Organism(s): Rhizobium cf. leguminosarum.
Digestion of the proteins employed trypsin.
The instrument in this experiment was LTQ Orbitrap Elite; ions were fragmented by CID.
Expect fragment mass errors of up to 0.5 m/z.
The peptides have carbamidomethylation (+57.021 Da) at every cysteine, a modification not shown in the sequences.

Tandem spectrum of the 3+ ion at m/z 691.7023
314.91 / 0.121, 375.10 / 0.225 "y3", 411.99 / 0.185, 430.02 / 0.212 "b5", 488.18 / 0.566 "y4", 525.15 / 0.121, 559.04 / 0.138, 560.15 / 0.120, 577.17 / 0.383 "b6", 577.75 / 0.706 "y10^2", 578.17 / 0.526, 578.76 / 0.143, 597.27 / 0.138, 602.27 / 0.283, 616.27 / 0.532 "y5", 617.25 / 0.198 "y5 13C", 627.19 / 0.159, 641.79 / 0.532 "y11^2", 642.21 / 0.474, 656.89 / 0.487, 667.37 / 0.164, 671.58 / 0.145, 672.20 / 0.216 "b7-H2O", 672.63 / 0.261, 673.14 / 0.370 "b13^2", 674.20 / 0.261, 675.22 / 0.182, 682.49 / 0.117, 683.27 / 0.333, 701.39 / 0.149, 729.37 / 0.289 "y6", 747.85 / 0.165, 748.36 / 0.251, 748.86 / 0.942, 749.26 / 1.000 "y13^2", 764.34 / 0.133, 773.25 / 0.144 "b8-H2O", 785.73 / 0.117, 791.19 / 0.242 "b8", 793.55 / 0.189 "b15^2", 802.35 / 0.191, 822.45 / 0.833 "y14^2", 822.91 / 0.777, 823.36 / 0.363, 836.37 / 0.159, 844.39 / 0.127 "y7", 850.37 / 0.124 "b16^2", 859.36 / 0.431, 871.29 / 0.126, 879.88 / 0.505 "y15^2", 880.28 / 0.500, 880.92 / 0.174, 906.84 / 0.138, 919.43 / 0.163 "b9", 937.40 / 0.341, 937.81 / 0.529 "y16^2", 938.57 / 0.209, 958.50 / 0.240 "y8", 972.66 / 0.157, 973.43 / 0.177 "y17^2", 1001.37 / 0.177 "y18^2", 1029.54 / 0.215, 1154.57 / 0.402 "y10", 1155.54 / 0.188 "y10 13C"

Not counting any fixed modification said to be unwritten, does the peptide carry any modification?
No modification to report.

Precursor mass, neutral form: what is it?
2072.085 Da, found by subtracting 1.00728 from the m/z and multiplying the difference by 3.

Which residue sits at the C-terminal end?
That is arginine (R).

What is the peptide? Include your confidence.
AGADDFLTKPVNDLQLISR
Reliability: high, 99%